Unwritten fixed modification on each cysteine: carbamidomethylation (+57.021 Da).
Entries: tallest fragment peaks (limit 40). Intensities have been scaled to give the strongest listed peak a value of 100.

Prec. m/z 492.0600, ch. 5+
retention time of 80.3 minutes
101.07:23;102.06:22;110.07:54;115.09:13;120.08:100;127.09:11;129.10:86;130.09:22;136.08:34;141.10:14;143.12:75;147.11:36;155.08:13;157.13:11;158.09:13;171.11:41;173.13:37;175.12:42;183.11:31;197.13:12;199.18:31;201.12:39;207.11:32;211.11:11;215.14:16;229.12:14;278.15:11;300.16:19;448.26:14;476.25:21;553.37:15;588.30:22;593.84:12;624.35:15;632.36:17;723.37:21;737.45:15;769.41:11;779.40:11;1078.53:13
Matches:
* AVEVQGPSLESGDHGKIKFPTMK isolated at M+1 (0.90)
Mods: none
Share of listed intensity explained: 66%
Bond coverage: 6 of 22
Protein match: Neuroblast differentiation-associated protein AHNAK (AHNAK, Q09666)
Order not fixed by the main ion series: A1-V2, V4-D13, H14-F19, P20-T21
What each peak is:
  101.07 imm Q
  102.06 imm E
  110.07 imm H
  120.08 imm F
  127.09 internal GP-CO
  129.10 y1-H2O
  130.09 y1-NH3
  143.12 a2
  147.11 y1
  155.08 internal GP
  171.11 b2
  173.13 internal SL-CO
  183.11 internal SL-H2O
  201.12 internal SL
  211.11 internal VE-H2O
  229.12 internal VE
  278.15 y2
  300.16 b3
  476.25 y4
  593.84 y10++
  779.40 y14-NH3++

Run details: Source organism: Homo sapiens. Recorded for this sample: material: peripheral blood mononuclear cells; treatment: inflammatory stimulation plus dexamethasone; extract: nuclear proteins; method: Q Exactive LC-MS/MS. The protein sample was treated with trypsin for digestion. Ion dissociation was performed by HCD.